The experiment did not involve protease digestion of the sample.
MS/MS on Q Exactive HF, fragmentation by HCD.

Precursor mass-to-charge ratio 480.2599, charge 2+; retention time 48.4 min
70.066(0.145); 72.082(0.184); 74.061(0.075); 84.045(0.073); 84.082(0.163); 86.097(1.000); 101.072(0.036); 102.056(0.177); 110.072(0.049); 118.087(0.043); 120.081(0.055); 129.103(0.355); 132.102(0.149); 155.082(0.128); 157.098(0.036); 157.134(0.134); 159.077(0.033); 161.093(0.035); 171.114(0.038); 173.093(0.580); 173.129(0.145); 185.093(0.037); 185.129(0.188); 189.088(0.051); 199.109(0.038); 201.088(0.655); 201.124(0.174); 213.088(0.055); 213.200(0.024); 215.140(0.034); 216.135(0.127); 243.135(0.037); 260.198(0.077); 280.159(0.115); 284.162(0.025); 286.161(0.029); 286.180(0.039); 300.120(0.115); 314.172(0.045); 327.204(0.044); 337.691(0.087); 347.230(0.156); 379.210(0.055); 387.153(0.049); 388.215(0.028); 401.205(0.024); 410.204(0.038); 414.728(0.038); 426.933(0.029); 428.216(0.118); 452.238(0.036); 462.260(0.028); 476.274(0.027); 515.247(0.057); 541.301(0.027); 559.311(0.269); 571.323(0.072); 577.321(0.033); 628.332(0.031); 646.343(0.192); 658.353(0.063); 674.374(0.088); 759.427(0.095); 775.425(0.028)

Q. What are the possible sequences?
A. AEISPDSKL (near certain, 99%)

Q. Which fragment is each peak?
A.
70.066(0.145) imm. P; 72.082(0.184) n/a; 74.061(0.075) n/a; 84.045(0.073) imm. E-18; 84.082(0.163) imm. K-17; 86.097(1.000) imm. L/I; 101.072(0.036) n/a; 102.056(0.177) imm. E; 110.072(0.049) n/a; 118.087(0.043) n/a; 120.081(0.055) n/a; 129.103(0.355) n/a; 132.102(0.149) y1; 155.082(0.128) n/a; 157.098(0.036) internal SP-28; 157.134(0.134) n/a; 159.077(0.033) n/a; 161.093(0.035) n/a; 171.114(0.038) n/a; 173.093(0.580) a2; 173.129(0.145) internal IS-28; 185.093(0.037) internal SP; 185.129(0.188) n/a; 189.088(0.051) n/a; 199.109(0.038) n/a; 201.088(0.655) b2; 201.124(0.174) internal IS; 213.088(0.055) internal PD; 213.200(0.024) n/a; 215.140(0.034) internal EI-28; 216.135(0.127) internal SK; 243.135(0.037) internal EI; 260.198(0.077) y2; 280.159(0.115) y5^2; 284.162(0.025) n/a; 286.161(0.029) n/a; 286.180(0.039) a3; 300.120(0.115) internal SPD; 314.172(0.045) b3; 327.204(0.044) n/a; 337.691(0.087) n/a; 347.230(0.156) y3; 379.210(0.055) n/a; 387.153(0.049) internal SPDS; 388.215(0.028) n/a; 401.205(0.024) b4; 410.204(0.038) n/a; 414.728(0.038) n/a; 426.933(0.029) n/a; 428.216(0.118) internal PDSK; 452.238(0.036) n/a; 462.260(0.028) y4; 476.274(0.027) n/a; 515.247(0.057) n/a; 541.301(0.027) y5-18; 559.311(0.269) y5; 571.323(0.072) n/a; 577.321(0.033) n/a; 628.332(0.031) y6-18; 646.343(0.192) y6; 658.353(0.063) n/a; 674.374(0.088) n/a; 759.427(0.095) y7; 775.425(0.028) n/a

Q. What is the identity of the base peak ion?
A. m/z 86.097 represents imm. L/I, namely the immonium ion of leucine or isoleucine.